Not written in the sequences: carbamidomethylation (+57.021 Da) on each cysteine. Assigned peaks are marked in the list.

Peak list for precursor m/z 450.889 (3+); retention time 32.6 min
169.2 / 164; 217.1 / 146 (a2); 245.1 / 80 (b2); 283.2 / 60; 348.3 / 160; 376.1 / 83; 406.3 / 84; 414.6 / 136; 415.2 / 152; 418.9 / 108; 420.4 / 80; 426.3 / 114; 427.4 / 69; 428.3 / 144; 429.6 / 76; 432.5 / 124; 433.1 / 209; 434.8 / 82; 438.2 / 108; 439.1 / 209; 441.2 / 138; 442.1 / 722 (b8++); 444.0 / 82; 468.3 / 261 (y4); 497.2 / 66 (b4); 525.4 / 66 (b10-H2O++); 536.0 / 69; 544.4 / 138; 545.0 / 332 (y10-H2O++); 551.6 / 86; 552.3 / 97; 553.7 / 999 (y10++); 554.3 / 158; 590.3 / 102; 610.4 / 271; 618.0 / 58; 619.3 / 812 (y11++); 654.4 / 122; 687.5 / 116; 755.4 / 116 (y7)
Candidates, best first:
  LMDHVGTEPSMK(+6)	possible

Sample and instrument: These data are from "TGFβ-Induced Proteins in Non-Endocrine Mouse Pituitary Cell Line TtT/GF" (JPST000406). Sampled organism(s): Mus musculus. Recorded for this sample: strain: TtT/GF; material: cultured cells; silac mix: vehicle (light) and TGFβ (heavy); fraction: fraction 8. The protein sample was treated with trypsin for digestion. The instrument in this experiment was LTQ Orbitrap. MS2 resolution: low (0.5 m/z tolerance).